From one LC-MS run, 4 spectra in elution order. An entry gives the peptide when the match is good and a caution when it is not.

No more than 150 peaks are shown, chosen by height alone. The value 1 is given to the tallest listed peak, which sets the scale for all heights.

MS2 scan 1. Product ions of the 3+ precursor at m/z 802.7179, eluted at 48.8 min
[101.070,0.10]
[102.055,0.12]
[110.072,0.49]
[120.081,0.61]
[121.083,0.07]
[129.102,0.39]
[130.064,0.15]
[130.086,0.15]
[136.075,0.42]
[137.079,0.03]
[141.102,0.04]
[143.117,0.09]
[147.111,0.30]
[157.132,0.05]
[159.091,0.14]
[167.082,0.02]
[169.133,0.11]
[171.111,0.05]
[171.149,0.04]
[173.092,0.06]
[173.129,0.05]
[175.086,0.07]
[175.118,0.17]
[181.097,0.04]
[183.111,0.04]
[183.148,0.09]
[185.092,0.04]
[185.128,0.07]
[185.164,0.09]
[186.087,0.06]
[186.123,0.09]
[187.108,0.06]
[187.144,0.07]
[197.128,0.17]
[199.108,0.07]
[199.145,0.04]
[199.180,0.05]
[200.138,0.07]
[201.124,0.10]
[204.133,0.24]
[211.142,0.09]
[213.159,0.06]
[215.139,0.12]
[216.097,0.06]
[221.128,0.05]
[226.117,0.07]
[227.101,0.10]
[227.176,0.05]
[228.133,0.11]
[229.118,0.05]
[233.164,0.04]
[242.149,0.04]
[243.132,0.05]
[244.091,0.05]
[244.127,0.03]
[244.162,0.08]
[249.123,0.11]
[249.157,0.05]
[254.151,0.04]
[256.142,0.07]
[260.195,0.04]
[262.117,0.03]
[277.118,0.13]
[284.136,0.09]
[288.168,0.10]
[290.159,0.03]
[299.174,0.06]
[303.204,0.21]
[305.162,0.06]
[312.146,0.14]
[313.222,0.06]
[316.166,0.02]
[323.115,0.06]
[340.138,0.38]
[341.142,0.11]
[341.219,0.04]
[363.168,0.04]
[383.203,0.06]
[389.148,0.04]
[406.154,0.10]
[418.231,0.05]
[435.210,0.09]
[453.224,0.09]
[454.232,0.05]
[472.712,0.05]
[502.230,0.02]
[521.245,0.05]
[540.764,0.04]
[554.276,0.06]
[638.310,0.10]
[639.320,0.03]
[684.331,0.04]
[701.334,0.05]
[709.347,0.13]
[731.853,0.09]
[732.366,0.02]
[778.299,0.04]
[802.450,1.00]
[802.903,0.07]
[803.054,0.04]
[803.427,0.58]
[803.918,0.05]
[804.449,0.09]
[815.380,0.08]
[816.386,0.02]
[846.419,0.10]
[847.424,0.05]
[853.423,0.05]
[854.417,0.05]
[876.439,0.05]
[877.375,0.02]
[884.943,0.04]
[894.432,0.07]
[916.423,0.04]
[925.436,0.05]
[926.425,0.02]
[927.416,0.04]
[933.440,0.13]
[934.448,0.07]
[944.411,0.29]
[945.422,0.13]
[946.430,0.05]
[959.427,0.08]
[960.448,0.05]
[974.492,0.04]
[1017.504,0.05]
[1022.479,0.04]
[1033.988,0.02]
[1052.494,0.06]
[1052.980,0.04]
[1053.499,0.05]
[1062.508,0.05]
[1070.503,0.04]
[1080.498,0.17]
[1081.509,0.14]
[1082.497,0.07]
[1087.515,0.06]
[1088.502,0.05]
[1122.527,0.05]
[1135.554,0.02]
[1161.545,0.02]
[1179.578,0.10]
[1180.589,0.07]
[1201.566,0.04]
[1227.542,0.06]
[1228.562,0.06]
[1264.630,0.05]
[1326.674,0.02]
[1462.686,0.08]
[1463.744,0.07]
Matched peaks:
mz,ion
147.11,y(1) +K
204.13,y(2) +G
303.20,y(3) +V
418.23,y(4) +D
638.31,y(6) +GY
709.35,y(7) +A
846.42,y(8) +H
933.44,y(9) +S
1080.50,y(10) +F
540.76,y(10)^2
1179.58,y(11) +V
1462.69,y(13) +PW
731.85,y(13)^2
1033.99,y(18)^2
340.14,b(2) +HW(ox)
453.22,b(3) +I
554.28,b(4) +T
701.33,b(5) +F
815.38,b(6) +N
944.41,b(7) +E
472.71,b(7)^2
521.25,b(8)^2 +P
1227.54,b(9) +W
129.10,y(1)-18
130.09,y(1)-17
186.12,y(2)-18
187.11,y(2)-17
916.42,y(9)-17
1062.51,y(10)-18
1161.55,y(11)-18
435.21,b(3)-18
926.43,b(7)-18
927.42,b(7)-17
312.15,a(2)
187.14,int. IT-28
197.13,int. IT-18
199.11,int. EP-28
215.14,int. IT
216.10,int. NE-28
221.13,int. TF-28
227.10,int. EP
244.09,int. NE
249.12,int. TF
256.14,int. PW-28
262.12,int. FN
284.14,int. PW
288.17,int. W(ox)I-28
316.17,int. W(ox)I
341.14,int. NEP
383.20,int. PWV
102.06,E immonium
110.07,H immonium
120.08,F immonium
136.08,Y immonium
159.09,W immonium
121.08,F immonium isotope
137.08,Y immonium isotope
816.39,b(6) isotope
847.42,y(8) isotope
934.45,y(9) isotope
945.42,b(7) isotope
946.43,b(7) 2nd isotope
1081.51,y(10) isotope
1180.59,y(11) isotope
Proposed peptide: HW(ox)ITFNEPWVFSHAGYDVGK - weak, 60%; H(ox)WITFNEPWVFSHAGYDVGK - very weak, 15%
Same sequence; the site is what is uncertain.

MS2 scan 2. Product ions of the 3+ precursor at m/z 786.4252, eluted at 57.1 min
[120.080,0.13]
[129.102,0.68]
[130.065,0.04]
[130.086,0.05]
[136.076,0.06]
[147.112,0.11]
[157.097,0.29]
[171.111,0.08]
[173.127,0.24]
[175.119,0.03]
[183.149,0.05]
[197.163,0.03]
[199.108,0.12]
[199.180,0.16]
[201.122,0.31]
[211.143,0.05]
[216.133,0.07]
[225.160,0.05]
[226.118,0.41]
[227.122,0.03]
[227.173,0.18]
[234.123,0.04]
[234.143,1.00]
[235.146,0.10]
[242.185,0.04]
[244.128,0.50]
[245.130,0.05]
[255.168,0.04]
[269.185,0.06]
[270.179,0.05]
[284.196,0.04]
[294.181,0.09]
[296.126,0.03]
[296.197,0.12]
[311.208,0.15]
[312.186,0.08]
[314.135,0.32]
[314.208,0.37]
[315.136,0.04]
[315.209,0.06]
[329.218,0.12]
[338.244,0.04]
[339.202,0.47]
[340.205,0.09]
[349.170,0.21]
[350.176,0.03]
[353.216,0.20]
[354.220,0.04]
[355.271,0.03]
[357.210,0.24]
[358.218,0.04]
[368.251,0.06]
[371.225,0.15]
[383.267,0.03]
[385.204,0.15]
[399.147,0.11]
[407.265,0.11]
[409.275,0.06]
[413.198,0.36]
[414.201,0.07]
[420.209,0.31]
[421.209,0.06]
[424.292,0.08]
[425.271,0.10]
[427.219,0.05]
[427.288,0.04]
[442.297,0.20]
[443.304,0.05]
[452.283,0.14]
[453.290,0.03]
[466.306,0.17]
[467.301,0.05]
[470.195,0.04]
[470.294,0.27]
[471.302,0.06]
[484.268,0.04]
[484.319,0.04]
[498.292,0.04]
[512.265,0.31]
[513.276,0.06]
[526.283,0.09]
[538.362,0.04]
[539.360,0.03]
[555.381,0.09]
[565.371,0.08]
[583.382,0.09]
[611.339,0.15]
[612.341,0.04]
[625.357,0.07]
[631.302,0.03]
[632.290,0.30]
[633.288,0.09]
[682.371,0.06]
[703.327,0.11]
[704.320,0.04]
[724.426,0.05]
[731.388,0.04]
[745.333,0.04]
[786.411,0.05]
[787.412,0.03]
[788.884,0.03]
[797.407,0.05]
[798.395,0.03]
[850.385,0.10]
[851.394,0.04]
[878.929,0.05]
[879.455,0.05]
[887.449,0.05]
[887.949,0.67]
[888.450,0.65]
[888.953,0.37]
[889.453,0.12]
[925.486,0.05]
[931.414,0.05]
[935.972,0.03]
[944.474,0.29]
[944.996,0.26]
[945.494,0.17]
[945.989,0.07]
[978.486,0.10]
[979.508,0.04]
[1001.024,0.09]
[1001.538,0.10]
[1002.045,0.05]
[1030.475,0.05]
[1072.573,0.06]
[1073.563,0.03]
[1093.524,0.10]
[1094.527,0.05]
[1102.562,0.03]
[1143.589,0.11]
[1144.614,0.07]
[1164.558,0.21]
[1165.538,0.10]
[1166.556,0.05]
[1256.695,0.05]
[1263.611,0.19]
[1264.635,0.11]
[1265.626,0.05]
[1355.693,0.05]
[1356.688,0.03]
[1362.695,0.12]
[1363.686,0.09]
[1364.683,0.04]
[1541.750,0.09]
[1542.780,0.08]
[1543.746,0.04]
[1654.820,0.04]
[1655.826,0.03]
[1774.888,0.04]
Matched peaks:
mz,ion
147.11,y(1) +K
234.14,y(2) +S
349.17,y(3) +N(deam)
420.21,y(4) +A
632.29,y(6) +PD
703.33,y(7) +A
850.39,y(8) +F
978.49,y(9) +K
1093.52,y(10) +D
1164.56,y(11) +A
1263.61,y(12) +V
1362.70,y(13) +V
731.39,y(14)^2 +V
788.88,y(15)^2 +D
1774.89,y(17) +PT
887.95,y(17)^2
944.47,y(18)^2 +L
1001.02,y(19)^2 +L
157.10,b(2) +GV
244.13,b(3) +S
357.21,b(4) +L
470.29,b(5) +L
583.38,b(6) +L
130.09,y(1)-17
878.93,y(17)-18^2
935.97,y(18)-17^2
226.12,b(3)-18
339.20,b(4)-18
452.28,b(5)-18
565.37,b(6)-18
129.10,a(2)
216.13,a(3)
329.22,a(4)
555.38,a(6)
171.11,int. VA
173.13,int. SL-28
183.15,int. LP-28
199.11,int. PT
199.18,int. LL-28
201.12,int. SL
211.14,int. LP
227.17,int. LL
270.18,int. VVA
296.13,int. PTD-18
296.20,int. SLL-18
314.14,int. PTD
314.21,int. SLL
385.20,int. VVAD
399.15,int. PDAN(deam)
425.27,int. LLPT
427.22,int. LPTD
427.29,int. SLLL
611.34,int. PTDVVV
120.08,F immonium
227.12,b(3)-18 isotope
235.15,y(2) isotope
245.13,b(3) isotope
315.14,int. PTD isotope
315.21,int. SLL isotope
340.21,b(4)-18 isotope
350.18,y(3) isotope
421.21,y(4) isotope
453.29,b(5)-18 isotope
471.30,b(5) isotope
612.34,int. PTDVVV isotope
851.39,y(8) isotope
888.45,y(17)^2 isotope
888.95,y(17)^2 2nd isotope
889.45,y(17)^2 3rd isotope
1094.53,y(10) isotope
1363.69,y(13) isotope
1364.68,y(13) 2nd isotope
Proposed peptide: GVSLLLPTDVVVADKFAPDAN(deam)SK - very strong, 99%
Taxon: Arabidopsis thaliana
Residues the ladder does not order: G1-V2, P7-T8, P18-D19

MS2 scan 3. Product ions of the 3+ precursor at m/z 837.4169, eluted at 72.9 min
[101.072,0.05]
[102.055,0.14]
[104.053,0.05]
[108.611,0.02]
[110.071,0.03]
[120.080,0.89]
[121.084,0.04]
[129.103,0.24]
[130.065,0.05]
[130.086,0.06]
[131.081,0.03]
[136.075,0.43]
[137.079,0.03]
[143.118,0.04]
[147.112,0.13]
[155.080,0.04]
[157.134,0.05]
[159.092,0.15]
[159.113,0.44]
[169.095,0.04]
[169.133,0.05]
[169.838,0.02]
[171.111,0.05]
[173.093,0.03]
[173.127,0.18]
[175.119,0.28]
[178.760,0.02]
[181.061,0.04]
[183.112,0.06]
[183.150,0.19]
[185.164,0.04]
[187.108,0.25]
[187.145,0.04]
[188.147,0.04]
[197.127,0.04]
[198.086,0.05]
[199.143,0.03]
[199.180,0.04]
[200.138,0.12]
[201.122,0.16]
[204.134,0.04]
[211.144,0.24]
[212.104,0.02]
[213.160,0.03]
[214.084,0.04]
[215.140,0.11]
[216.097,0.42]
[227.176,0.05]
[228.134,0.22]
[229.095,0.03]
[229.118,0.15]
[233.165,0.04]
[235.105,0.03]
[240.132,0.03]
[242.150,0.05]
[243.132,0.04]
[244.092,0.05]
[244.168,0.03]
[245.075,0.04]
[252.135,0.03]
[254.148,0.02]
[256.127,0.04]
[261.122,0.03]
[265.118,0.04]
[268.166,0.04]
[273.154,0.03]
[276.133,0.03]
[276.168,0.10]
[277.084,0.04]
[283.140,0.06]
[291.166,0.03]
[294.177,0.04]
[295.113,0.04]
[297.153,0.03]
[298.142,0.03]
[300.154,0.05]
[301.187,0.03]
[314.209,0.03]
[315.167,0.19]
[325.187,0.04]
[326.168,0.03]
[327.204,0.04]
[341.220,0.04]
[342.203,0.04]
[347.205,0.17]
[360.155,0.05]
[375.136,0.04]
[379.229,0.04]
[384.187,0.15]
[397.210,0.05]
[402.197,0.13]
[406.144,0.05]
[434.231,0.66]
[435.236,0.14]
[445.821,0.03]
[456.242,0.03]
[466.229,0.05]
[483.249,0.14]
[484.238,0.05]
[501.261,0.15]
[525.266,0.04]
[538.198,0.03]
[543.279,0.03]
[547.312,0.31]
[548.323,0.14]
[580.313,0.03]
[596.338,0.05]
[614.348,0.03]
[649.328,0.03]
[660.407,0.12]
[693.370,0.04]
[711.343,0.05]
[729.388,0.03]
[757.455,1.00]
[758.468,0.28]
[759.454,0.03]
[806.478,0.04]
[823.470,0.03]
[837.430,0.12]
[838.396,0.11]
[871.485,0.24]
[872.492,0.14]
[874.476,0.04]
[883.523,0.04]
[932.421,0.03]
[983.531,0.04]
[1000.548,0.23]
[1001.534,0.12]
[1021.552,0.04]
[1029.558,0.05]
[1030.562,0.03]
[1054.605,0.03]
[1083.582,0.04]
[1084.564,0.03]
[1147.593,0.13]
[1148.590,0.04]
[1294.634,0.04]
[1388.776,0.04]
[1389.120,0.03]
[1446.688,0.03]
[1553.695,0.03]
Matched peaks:
mz,ion
175.12,y(1) +R
276.17,y(2) +T
347.21,y(3) +A
434.23,y(4) +S
547.31,y(5) +L
660.41,y(6) +L
757.46,y(7) +P
379.23,y(7)^2
871.49,y(8) +N
1000.55,y(9) +E
1147.59,y(10) +M(ox)
1294.63,y(11) +F
187.11,b(2) +SV
402.20,b(4) +SQ
501.26,b(5) +V
614.35,b(6) +L
729.39,b(7) +N(deam)
983.53,y(9)-17
1083.58,y(10)-64
169.10,b(2)-18
256.13,b(3)-18
384.19,b(4)-18
483.25,b(5)-18
484.24,b(5)-17
596.34,b(6)-18
1446.69,b(13)-64
159.11,a(2)
155.08,int. AT-18
173.09,int. AT
173.13,int. LS-28
183.11,int. LS-18
183.15,int. PL-28
185.16,int. VL-28
198.09,int. SQ-18
199.18,int. LL-28
200.14,int. QV-28
201.12,int. LS
211.14,int. PL
212.10,int. NP
213.16,int. VL
216.10,int. SQ
227.18,int. LL
228.13,int. QV
229.12,int. LN(deam)
244.09,int. DQ
276.13,int. QF
277.08,int. M(ox)E
295.11,int. FM(ox)
297.15,int. VSQ-18
314.21,int. LLS
315.17,int. VSQ
325.19,int. NPL
341.22,int. QVL
342.20,int. LN(deam)L
456.24,int. QVLN(deam)
538.20,int. DQFM(ox)
101.07,Q immonium
102.06,E immonium
104.05,M immonium
120.08,F immonium
121.08,F immonium isotope
435.24,y(4) isotope
872.49,y(8) isotope
1148.59,y(10) isotope
Proposed peptide: SVSQVLN(deam)LMDQFM(ox)ENPLLSATR - weak, 60%; SVSQVLNLMDQFM(ox)ENPLLSATR at M+1 - very weak, 20%; SVSQVLNLMDQ(deam)FM(ox)ENPLLSATR - very weak, 10%
The extra dalton could be deamidation or an isotope peak.
Taxon: Arabidopsis thaliana

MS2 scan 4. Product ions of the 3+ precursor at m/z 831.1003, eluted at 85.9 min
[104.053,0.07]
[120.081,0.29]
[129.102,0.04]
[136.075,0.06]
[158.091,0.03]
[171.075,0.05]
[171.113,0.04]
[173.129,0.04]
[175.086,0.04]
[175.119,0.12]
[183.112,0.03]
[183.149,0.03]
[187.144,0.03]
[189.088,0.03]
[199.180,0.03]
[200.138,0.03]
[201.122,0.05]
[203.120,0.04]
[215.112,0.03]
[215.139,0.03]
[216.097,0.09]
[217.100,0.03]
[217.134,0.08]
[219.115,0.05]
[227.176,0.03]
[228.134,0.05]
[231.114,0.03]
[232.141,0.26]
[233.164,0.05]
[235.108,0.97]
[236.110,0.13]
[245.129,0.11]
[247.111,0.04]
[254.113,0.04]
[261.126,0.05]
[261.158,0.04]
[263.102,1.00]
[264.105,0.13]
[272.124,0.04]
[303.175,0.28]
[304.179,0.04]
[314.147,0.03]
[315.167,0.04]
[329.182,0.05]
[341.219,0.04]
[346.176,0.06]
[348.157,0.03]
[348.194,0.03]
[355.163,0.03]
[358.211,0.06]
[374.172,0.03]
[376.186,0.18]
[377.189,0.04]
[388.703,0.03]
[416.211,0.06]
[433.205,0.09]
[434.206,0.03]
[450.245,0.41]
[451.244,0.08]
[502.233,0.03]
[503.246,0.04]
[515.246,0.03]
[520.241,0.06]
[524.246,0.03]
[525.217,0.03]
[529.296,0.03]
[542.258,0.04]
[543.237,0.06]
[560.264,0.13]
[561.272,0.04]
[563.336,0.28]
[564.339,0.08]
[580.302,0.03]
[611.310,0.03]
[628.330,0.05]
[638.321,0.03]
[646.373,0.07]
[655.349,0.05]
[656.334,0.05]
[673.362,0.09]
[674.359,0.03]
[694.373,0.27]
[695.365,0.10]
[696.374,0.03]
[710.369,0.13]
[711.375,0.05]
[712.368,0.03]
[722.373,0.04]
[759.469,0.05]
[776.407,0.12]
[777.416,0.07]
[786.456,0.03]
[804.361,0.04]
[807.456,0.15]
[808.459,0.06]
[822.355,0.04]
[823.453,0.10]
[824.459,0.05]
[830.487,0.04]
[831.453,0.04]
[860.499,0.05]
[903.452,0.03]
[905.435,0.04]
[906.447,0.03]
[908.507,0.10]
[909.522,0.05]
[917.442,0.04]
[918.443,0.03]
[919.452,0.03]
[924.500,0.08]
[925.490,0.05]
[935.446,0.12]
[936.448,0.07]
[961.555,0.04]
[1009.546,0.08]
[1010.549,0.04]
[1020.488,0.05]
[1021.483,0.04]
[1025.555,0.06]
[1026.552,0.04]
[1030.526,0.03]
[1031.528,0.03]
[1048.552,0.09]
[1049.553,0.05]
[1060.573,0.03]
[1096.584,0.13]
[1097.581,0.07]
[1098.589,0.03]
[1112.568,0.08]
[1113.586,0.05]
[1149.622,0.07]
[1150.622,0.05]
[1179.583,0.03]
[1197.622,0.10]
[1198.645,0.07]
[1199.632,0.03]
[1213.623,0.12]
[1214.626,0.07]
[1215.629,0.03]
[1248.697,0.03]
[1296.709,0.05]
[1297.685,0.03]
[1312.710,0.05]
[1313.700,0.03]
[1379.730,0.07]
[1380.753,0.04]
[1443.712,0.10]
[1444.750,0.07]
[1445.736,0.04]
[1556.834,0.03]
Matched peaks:
mz,ion
175.12,y(1) +R
232.14,y(2) +G
303.18,y(3) +A
450.25,y(4) +F
563.34,y(5) +L
694.37,y(6) +M
807.46,y(7) +L
908.51,y(8) +T
1009.55,y(9) +T
1096.58,y(10) +S
1197.62,y(11) +T
1296.71,y(12) +V
1443.71,y(13) +M(ox)
722.37,y(13)^2
1556.83,y(14) +I
263.10,b(2) +DF
376.19,b(3) +I
433.21,b(4) +G
520.24,b(5) +S
822.36,b(8) +STN
935.45,b(9) +L
158.09,y(1)-17
215.11,y(2)-17
1379.73,y(13)-64
502.23,b(5)-18
804.36,b(8)-18
917.44,b(9)-18
1030.53,b(10)-18
235.11,a(2)
348.19,a(3)
171.08,int. ST-18
171.11,int. IG
173.13,int. VT-28
183.11,int. VT-18
187.14,int. TL-28
189.09,int. ST
199.18,int. LI-28
200.14,int. NL-28
201.12,int. VT
215.14,int. TL
216.10,int. TN
219.12,int. FA
227.18,int. LI
228.13,int. NL
233.16,int. FI-28
247.11,int. M(ox)V
261.13,int. IM(ox)
261.16,int. FI
329.18,int. TNL
341.22,int. NLI
348.16,int. M(ox)VT
416.21,int. STNL
104.05,M immonium
120.08,F immonium
217.10,int. TN isotope
236.11,a(2) isotope
264.11,b(2) isotope
304.18,y(3) isotope
377.19,b(3) isotope
434.21,b(4) isotope
564.34,y(5) isotope
808.46,y(7) isotope
918.44,b(9)-18 isotope
919.45,b(9)-18 2nd isotope
936.45,b(9) isotope
1010.55,y(9) isotope
1031.53,b(10)-18 isotope
1097.58,y(10) isotope
1098.59,y(10) 2nd isotope
Proposed peptide: DFIGSSTNLIM(ox)VTSTTLMLFAGR - moderate, 75%; DFIGSSTNLIMVTSTTLM(ox)LFAGR - very weak, 15%
Same sequence; the site is what is uncertain.

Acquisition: The sample derives from Arabidopsis thaliana. The study asks how heat stress changes the nuclear proteome of Arabidopsis seedlings. Nuclei were isolated from 15-day-old Col-0 seedlings at 22 °C, after 37 °C for 4 h or 24 h, and after 24 h recovery at 22 °C, with three biological replicates each, and analysed by label-free quantification. Sample conditions: strain: Col-0; material: seedling nuclei; time: 15-day-old seedlings; medium: MS medium with 1% sucrose; extract: nuclear protein extract. Protease used: trypsin. The instrument used was Q Exactive Plus.